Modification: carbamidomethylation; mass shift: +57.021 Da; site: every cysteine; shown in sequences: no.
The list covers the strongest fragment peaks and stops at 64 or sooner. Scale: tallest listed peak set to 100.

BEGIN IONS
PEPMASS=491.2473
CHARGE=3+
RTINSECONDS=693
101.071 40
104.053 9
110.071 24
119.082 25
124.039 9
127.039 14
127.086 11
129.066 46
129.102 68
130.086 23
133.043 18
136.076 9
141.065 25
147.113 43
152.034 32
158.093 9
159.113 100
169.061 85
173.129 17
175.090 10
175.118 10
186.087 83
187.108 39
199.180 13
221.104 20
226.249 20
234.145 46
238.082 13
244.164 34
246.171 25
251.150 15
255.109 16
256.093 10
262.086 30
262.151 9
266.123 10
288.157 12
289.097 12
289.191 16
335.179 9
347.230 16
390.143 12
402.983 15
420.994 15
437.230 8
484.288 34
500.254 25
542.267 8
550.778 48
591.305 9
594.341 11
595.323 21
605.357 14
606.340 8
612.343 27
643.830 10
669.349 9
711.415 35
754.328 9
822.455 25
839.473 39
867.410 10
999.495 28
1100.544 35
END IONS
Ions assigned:
y1 +K: 147.113
y2 +S: 234.145
y3 +L: 347.230
y4 +H: 484.288
y5 +Q: 612.343
y6 +V: 711.415
y7 +Q: 839.473
y8 +C: 999.495
y8^2+: 500.254
y9 +T: 1100.544
y9^2+: 550.778
y11^2+ +SV: 643.830
b2 +GQ: 186.087
y1-H2O: 129.102
y1-NH3: 130.086
y5-H2O: 594.341
y5-NH3: 595.323
y7-NH3: 822.455
y9-NH3^2+: 542.267
y10-H2O^2+: 591.305
b2-NH3: 169.061
b3-H2O: 255.109
b3-NH3: 256.093
a2: 158.093
internal-SV-CO: 159.113
internal-SV: 187.108
internal-HL: 251.150
internal-TC: 262.086
internal-QH: 266.123
internal-SVT: 288.157
internal-CQ: 289.097
internal-TCQ: 390.143
Q immonium: 101.071
H immonium: 110.071
C(cam) immonium: 133.043
Leading candidate: GQSVTCQVQHLSK
Conf.: high
PTMs: only the fixed ones
Formula: C60H102N20O21S
Calculated monoisotopic mass: 1470.7249 Da
Error: -3.3 ppm
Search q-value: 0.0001
Neutral mass: 1470.720 Da

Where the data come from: The protein sample was treated with trypsin for digestion. MS used: Orbitrap Exploris 480.